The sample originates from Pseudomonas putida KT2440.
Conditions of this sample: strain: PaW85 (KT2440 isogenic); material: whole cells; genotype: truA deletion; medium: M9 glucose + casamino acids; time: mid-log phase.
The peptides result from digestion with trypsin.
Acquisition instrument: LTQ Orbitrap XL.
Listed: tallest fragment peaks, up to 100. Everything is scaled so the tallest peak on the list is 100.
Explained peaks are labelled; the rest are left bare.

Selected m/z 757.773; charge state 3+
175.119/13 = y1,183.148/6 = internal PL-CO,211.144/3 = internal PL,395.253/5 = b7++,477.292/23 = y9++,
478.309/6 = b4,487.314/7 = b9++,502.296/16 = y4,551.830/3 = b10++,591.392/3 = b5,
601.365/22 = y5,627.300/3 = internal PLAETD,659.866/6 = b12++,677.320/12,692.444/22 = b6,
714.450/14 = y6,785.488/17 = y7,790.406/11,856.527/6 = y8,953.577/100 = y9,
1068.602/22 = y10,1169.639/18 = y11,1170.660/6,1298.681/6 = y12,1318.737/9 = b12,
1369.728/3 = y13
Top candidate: HKVILTPLAETDPAALVLVDR - firm, 99%
PTMs: none; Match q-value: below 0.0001; From protein: 3-phosphoshikimate 1-carboxyvinyltransferase (aroA, Q88M05); Residues: 153-173; Measured neutral mass: 2270.297 Da